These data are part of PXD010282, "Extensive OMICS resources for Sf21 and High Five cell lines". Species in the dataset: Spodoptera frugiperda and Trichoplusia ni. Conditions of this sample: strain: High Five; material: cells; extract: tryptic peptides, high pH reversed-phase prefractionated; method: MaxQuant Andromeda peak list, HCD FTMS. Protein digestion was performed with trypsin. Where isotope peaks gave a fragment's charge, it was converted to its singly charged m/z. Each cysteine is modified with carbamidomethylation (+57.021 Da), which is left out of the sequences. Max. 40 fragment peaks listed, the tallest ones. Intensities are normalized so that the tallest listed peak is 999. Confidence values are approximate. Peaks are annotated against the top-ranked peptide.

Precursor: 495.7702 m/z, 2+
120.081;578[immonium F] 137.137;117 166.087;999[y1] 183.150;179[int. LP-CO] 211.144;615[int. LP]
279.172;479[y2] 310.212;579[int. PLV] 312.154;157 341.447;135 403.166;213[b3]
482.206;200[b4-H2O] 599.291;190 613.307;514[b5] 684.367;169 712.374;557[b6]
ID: ECLPLVIF
How sure: 0.98
Precursor mass error: +0.3 ppm
Observed mass: 989.526 Da
Order not fixed by the main ion series: E1-L3, P4-L5